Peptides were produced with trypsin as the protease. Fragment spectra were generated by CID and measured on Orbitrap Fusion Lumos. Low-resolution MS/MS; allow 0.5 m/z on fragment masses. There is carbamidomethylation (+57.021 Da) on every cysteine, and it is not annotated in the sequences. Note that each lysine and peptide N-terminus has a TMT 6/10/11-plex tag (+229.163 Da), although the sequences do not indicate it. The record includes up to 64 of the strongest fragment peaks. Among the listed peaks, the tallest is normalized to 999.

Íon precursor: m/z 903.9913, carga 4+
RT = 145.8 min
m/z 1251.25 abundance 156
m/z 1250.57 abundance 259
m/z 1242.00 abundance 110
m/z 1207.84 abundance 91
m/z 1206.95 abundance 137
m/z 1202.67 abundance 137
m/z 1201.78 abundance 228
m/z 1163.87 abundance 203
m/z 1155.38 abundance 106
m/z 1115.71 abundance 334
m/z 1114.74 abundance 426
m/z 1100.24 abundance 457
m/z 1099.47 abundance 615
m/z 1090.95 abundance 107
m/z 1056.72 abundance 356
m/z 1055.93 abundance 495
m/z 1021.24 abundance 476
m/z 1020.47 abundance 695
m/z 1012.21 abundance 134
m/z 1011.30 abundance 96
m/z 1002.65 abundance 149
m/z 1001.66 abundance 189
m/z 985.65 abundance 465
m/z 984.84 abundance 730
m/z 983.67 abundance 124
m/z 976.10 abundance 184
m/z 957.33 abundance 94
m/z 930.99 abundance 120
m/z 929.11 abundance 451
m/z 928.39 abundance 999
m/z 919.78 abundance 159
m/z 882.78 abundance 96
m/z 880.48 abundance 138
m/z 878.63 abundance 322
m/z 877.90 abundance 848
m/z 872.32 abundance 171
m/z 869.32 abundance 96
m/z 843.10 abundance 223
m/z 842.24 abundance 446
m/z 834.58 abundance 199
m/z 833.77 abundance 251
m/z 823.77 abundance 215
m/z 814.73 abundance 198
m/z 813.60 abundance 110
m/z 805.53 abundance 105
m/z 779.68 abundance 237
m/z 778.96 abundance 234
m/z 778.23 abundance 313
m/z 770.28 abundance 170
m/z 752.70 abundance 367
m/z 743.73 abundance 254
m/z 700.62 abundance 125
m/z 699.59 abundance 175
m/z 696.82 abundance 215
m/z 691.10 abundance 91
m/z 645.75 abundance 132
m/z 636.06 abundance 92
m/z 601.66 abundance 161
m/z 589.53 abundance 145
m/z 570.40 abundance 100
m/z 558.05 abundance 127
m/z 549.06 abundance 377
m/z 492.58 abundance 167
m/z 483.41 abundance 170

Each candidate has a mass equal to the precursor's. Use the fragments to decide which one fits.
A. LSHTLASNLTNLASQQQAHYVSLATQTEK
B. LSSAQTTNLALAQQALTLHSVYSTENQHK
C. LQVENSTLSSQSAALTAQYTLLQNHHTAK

Candidate C.

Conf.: 99%
Peak labels: y14 2+ 928.39, y15 2+ 984.84, y16 2+ 1020.47, y18 2+ 1099.47, y17 2+ 1055.93, y12 2+ 842.24, b8 1114.74, b8 isotope 1115.71, y11 2+ 778.23, b9 1201.78, b14 2+ 823.77, b7 1001.66, b4 699.59, b7 isotope 1002.65, y8 2+ 589.53, b9 isotope 1202.67, y20 2+ 1206.95, b5 813.60, b3 570.40